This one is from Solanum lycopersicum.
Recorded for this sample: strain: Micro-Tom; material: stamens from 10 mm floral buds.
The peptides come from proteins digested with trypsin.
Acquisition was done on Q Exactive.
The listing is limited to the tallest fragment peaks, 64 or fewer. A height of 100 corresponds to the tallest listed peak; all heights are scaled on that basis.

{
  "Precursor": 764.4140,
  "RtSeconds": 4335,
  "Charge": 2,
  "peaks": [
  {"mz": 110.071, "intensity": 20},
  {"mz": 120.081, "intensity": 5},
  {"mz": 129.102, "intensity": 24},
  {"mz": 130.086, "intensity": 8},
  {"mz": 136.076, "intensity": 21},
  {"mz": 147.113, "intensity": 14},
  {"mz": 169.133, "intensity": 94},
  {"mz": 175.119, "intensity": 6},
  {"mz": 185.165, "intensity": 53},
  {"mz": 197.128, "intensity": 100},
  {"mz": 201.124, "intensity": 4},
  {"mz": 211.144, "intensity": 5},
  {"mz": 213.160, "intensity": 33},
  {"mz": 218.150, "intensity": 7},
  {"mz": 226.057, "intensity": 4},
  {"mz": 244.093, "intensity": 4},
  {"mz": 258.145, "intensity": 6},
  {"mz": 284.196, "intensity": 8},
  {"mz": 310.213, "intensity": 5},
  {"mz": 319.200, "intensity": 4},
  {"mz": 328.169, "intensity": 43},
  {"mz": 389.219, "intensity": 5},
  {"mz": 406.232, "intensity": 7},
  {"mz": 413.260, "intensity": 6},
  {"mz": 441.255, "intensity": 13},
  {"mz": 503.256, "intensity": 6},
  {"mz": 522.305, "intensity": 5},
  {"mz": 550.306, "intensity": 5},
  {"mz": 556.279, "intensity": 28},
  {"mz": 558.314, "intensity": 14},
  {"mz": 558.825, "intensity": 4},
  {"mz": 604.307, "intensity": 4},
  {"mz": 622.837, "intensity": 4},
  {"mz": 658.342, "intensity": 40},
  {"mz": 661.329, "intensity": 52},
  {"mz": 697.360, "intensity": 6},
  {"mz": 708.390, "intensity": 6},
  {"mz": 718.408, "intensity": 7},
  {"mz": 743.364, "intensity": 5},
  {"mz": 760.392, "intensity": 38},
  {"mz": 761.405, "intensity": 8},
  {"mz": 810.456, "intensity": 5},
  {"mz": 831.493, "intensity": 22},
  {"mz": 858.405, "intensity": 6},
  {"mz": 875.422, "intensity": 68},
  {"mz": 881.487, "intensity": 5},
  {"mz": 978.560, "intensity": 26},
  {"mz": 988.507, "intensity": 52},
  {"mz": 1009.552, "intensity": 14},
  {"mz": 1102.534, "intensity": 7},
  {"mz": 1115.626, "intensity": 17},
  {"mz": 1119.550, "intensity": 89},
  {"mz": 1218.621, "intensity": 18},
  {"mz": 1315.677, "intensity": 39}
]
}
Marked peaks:
147.113  y1 +K
389.219  y3 +NQ
503.256  y4 +N
604.307  y5 +T
661.329  y6 +G
760.392  y7 +V
875.422  y8 +D
988.507  y9 +L
1119.550  y10 +M
1218.621  y11 +V
1315.677  y12 +P
658.342  y12^2
213.160  b2 +VL
310.213  b3 +P
129.102  y1-H2O
130.086  y1-NH3
258.145  y2-NH3
743.364  y7-NH3
858.405  y8-NH3
1102.534  y10-NH3
522.305  b5-H2O
185.165  a2
169.133  int PV-CO
197.128  int PV
211.144  int LP
328.169  int PVM
441.255  int LPVM
556.279  int PVMLD
Candidates:
* VLPVMLDVGTNNQK [secure, 99%]
Modifications: none
Mass error: +0.5 ppm
Source protein: Malic enzyme (A0A3Q7EKQ6)
Order not shown by the fragments: V1-L2, N12-Q13